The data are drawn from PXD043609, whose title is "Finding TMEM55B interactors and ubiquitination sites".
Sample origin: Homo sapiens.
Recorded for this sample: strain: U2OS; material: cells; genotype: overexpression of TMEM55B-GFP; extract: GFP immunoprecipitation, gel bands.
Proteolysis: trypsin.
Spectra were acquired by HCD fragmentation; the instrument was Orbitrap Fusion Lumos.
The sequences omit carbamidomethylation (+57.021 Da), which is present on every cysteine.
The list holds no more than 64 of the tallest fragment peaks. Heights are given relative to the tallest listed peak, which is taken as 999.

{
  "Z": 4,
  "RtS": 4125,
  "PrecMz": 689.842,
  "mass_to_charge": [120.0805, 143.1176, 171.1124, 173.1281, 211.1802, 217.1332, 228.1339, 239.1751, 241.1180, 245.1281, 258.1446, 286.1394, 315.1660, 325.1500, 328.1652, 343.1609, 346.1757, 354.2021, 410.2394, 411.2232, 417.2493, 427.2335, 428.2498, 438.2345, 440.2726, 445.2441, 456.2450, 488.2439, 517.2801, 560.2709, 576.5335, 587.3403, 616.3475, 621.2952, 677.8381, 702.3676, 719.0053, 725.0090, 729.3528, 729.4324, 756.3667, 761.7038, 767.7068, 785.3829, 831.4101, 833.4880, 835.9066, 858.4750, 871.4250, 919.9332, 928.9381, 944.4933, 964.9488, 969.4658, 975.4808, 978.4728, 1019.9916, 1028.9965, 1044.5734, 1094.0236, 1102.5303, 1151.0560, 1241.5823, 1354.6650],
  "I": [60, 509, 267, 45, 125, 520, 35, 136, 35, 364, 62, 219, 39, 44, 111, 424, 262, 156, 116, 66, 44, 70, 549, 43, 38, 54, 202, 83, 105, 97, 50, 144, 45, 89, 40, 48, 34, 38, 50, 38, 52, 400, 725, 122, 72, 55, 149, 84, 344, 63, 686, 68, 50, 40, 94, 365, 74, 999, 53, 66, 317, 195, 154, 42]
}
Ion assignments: 440.2726 -> y3 +HRK, 587.3403 -> y4 +F, 702.3676 -> y5 +D, 831.4101 -> y6 +E, 944.4933 -> y7 +I, 1241.5823 -> y9 +HC, 621.2952 -> y9 2+, 1354.6650 -> y10 +I, 677.8381 -> y10 2+, 785.3829 -> y12 2+ +SQ, 835.9066 -> y13 2+ +T, 871.4250 -> y14 2+ +A, 928.9381 -> y15 2+ +D, 978.4728 -> y16 2+ +V, 1028.9965 -> y17 2+ +T, 1102.5303 -> y18 2+ +F, 1151.0560 -> y19 2+ +P, 767.7068 -> y19 3+, 171.1124 -> b2 +GL, 286.1394 -> b3 +D, 343.1609 -> b4 +G, 456.2450 -> b5 +I, 919.9332 -> y15-H2O 2+, 969.4658 -> y16-H2O 2+, 1019.9916 -> y17-H2O 2+, 1094.0236 -> y18-NH3 2+, 325.1500 -> b4-H2O, 438.2345 -> b5-H2O, 143.1176 -> a2, 258.1446 -> a3, 315.1660 -> a4, 428.2498 -> a5, 217.1332 -> int(PF-CO), 245.1281 -> int(PF), 328.1652 -> int(PFT-H2O), 346.1757 -> int(PFT), 445.2441 -> int(PFTV), 560.2709 -> int(PFTVD), 120.0805 -> F immonium
Sequence: GLDGIPFTVDATSQIHCIEDFHRK [confident]
Modified residues: only the fixed ones | Elemental formula: C121H186N34O38S | Calculated mass: 2755.3388 Da | Matched intensity: 81% | Bond coverage: 18 of 23 | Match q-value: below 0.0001 | Taxon: Homo sapiens